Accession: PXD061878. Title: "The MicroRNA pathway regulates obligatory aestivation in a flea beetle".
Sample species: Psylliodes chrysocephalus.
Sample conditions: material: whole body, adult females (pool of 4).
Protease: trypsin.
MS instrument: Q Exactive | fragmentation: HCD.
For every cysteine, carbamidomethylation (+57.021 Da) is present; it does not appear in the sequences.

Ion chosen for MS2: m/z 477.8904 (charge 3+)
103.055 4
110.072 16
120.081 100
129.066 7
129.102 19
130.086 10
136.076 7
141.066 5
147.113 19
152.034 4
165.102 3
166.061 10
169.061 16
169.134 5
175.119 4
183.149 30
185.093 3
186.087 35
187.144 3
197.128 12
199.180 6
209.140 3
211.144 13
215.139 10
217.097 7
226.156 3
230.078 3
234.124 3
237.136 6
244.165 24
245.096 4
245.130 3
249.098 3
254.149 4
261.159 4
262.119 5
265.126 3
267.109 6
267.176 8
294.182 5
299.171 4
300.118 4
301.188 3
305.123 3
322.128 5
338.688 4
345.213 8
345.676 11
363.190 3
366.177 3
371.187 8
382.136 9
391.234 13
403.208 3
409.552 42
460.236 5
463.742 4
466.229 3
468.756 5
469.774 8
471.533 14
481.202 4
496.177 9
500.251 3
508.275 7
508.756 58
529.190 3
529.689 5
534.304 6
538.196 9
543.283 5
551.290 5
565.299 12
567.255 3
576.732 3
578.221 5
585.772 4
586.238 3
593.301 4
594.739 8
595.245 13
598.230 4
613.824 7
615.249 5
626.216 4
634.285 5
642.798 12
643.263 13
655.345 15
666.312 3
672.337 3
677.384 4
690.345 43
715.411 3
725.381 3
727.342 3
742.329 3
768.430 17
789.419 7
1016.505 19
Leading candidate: FNDEHVPDSPFK
Confidence: high
Competing matches: none found
PTMs: none
Error: +1.9 ppm
Intensity explained: 34%
Bonds covered: 9 of 11
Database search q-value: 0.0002
Protein: Filamin (PSYICH_LOCUS4462, A0A9P0GBA2)
Species: Psylliodes chrysocephalus
Order taken from the database: D3-E4, D8-S9
Labelled peaks: 110.07 is immonium H, 120.08 is immonium F, 129.10 is y1-H2O, 130.09 is y1-NH3, 147.11 is y1, 234.12 is a2, 245.10 is b2-NH3, 262.12 is b2, 294.18 is y2, 300.12 is internal PDS, 322.13 is b5 2+, 345.68 is y6 2+, 366.18 is internal EHV, 382.14 is internal DEH, 391.23 is y3, 463.74 is y8 2+, 481.20 is internal DEHV, 496.18 is internal NDEH, 585.77 is y10 2+, 593.30 is y5, 626.22 is b5-NH3, 642.80 is y11 2+, 672.34 is y6-H2O, 690.35 is y6, 789.42 is y7
Looks chimeric with: GQLFYTPK (2+), giving 186.09 is b2, 244.17 is y2, 299.17 is b3, 345.21 is y3, 508.28 is y4, 655.35 is y5, 768.43 is y6